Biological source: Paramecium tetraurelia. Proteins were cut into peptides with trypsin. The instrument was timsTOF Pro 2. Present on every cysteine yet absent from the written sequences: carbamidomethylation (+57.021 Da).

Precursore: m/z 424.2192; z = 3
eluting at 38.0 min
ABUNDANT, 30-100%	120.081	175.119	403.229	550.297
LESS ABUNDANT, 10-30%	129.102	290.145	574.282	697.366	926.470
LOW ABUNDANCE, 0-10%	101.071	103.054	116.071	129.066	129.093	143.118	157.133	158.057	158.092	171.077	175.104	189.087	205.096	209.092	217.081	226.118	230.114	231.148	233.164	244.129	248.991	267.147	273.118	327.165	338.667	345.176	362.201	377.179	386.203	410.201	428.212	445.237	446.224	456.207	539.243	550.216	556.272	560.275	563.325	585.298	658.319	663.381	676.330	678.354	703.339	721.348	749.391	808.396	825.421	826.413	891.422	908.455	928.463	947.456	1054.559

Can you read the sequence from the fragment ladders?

Precursor neutral mass is 1269.636 Da (m/z 424.2192, charge state 3+).

y series, read from the C-terminus, beginning at water plus a proton (19.018):
y1 175.119: +156.101 = R
y2 290.145: +115.026 = D
y3 403.229: +113.084 = L/I
y4 550.297: +147.068 = F
y5 697.366: +147.069 = F
y6 825.421: +128.055 = Q
y7 926.470: +101.049 = T
y8 1054.559: +128.089 = K
What remains between the final y ion and the whole peptide (MH+)? 216.08 = a gap that may be D + T, or E + S (this step gives no order)

The b series is read from the N-terminus and starts from a proton (1.007):
b2 217.081: +216.074 = a gap that may be D + T, or E + S (this step gives no order)
b3 345.176: +128.095 = K
b4 446.224: +101.048 = T
b5 574.282: +128.058 = Q
b6 721.348: +147.066 = F

These singly charged ions give only part of the sequence: {216.074}KTQFFLDR. L = Leu or Ile.

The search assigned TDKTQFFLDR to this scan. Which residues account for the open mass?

216.074 = TD (calculated 216.075)
Its calculated mass is 1269.635 Da, and the precursor gives 1269.636.

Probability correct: 99%
Ions assigned: {"175.119": "y(1)+", "290.145": "y(2)+", "403.229": "y(3)+", "550.297": "y(4)+", "697.366": "y(5)+", "825.421": "y(6)+", "926.470": "y(7)+", "1054.559": "y(8)+", "585.298": "y(9)++", "217.081": "b(2)+", "345.176": "b(3)+", "446.224": "b(4)+", "574.282": "b(5)+", "721.348": "b(6)+", "158.092": "y(1)-NH3+", "273.118": "y(2)-NH3+", "386.203": "y(3)-NH3+", "808.396": "y(6)-NH3+", "908.455": "y(7)-H2O+", "327.165": "b(3)-H2O+", "428.212": "b(4)-H2O+", "556.272": "b(5)-H2O+", "703.339": "b(6)-H2O+", "189.087": "a(2)+", "230.114": "int TQ", "244.129": "int DK", "377.179": "int TQF", "101.071": "imm. Q", "120.081": "imm. F"}